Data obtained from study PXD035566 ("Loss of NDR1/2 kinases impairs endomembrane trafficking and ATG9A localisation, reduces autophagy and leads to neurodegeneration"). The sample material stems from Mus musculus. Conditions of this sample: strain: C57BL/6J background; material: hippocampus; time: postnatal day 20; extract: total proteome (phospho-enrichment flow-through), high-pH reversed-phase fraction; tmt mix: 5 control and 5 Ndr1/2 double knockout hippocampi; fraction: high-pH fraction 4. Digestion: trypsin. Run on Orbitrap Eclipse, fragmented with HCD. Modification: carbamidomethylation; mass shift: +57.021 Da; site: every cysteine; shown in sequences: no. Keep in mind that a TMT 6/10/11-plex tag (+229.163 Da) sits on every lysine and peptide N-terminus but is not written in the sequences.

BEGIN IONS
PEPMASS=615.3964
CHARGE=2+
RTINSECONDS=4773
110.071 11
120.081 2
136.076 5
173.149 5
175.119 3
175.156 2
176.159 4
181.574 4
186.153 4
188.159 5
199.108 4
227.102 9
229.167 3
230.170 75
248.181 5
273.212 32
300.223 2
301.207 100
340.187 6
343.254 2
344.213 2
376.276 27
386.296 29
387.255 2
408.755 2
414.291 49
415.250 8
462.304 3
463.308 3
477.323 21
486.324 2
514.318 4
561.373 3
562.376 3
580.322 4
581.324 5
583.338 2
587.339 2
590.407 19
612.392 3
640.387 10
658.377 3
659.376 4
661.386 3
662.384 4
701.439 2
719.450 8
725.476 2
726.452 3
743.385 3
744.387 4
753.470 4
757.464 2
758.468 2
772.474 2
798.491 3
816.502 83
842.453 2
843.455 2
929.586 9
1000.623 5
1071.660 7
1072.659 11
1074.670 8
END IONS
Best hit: AIPELTK, 60% / ALPELTK, 35%
I/L variants: identical fragment masses.
Precursor neutral mass: 1228.778 Da
Annotated peaks, assuming the first:
199.108 → int. PE-CO
227.102 → int. PE
230.170 → intact tag
273.212 → a1
301.207 → b1
340.187 → int. IPE
376.276 → y1
386.296 → a2
408.755 → y5++
414.291 → b2
477.323 → y2
590.407 → y3
612.392 → a4
640.387 → b4
701.439 → y4-H2O
719.450 → y4
725.476 → a5
753.470 → b5
798.491 → y5-H2O
816.502 → y5
929.586 → y6
Probably co-isolated: HVDYVVDQVVSK/3 at m/z 616.02, with y2 463.308, y3 562.376, b3 581.324, b4 744.387, b5 843.455